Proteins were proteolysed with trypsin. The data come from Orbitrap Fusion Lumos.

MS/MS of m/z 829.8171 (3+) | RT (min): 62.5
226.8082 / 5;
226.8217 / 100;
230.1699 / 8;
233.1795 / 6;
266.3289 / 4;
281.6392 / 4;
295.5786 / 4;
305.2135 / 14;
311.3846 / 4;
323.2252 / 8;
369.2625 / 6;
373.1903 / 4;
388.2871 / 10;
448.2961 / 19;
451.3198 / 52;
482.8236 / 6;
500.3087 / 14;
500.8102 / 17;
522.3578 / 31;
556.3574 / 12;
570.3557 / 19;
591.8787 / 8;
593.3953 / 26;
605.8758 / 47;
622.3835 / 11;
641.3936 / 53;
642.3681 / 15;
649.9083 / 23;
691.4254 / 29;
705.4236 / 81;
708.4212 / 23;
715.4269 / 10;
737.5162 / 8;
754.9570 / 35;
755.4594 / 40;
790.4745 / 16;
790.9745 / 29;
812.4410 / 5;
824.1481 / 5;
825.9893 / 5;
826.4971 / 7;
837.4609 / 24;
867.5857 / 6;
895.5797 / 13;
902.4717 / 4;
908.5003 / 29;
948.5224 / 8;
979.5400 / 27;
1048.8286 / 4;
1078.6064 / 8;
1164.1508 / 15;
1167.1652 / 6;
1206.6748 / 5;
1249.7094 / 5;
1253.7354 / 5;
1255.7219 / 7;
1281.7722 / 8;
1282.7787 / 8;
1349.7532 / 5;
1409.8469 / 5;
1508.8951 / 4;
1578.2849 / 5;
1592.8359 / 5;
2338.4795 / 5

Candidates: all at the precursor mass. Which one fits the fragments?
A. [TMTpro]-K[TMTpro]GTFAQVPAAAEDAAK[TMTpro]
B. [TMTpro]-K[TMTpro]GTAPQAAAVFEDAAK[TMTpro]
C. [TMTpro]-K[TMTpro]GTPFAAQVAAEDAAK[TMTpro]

It is C, [TMTpro]-K[TMTpro]GTPFAAQVAAEDAAK[TMTpro]. Matched b and y ions stand at 16 for A, 11 for B and 23 for C.

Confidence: 99%
Peak annotations: tag ion 305.21 | b_1++ 369.26 | b_3++ 448.30 | y_1 451.32 | y_2 522.36 | b_5++ 570.36 | y_3 593.40 | b_6++ 605.88 | b_7++ 641.39 | b_8++ 705.42 | y_4 708.42 | b_1 737.52 | b_9++ 754.96 | b_9++ iso1 755.46 | b_10++ 790.47 | b_10++ iso1 790.97 | prec-NH3+++ 824.15 | b_11++ 825.99 | b_11++ iso1 826.50 | y_5 837.46 | a_3 867.59 | b_3 895.58 | y_6 908.50 | y_7 979.54 | y_8 1078.61 | y_9 1206.67 | b_7 1281.77 | b_7 iso1 1282.78 | b_8 1409.85 | b_9 1508.90